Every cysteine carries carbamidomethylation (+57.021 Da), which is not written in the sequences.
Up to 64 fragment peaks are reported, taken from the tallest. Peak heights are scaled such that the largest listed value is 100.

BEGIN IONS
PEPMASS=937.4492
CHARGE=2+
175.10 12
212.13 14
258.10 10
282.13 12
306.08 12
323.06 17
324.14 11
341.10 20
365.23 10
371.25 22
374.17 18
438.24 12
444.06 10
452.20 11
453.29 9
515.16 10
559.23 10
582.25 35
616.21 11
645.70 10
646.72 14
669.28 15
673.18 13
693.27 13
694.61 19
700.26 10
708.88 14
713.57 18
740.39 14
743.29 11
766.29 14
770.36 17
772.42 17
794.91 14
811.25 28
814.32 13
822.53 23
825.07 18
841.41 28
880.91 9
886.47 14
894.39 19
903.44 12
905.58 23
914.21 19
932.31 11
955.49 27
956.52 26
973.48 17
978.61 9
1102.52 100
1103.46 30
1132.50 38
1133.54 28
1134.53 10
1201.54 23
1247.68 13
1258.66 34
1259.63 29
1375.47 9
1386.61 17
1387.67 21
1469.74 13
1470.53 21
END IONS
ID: NPEM(ox)QGVFNATSPNPVR
Probability: 99%
Formula: C79H124N24O27S
Theoretical neutral mass: 1872.8788 Da
Mass error: +2.7 ppm
Share of listed intensity explained: 41%
Cleavages seen: 13 of 16
Stretches of unproven order: N1-P2, P13-N14, P15-V16
Ions assigned: 175.10 [y(1) +R], 371.25 [y(3) +PV], 582.25 [y(5) +PN], 669.28 [y(6) +S], 770.36 [y(7) +T], 841.41 [y(8) +A], 955.49 [y(9) +N], 1102.52 [y(10) +F], 1201.54 [y(11) +V], 1258.66 [y(12) +G], 1386.61 [y(13) +Q], 212.13 [b(2) +NP], 341.10 [b(3) +E], 616.21 [b(5) +M(ox)Q], 673.18 [b(6) +G], 772.42 [b(7) +V], 323.06 [b(3)-H2O], 1103.46 [y(10) iso1], 1259.63 [y(12) iso1]

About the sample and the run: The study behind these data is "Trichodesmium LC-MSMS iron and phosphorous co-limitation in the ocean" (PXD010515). Sample species: Trichodesmium erythraeum IMS101. Sample conditions: strain: IMS101. Proteolysis was carried out with trypsin. MS/MS acquired on Orbitrap Fusion. Fragment masses are of low resolution, good to about 0.5 m/z.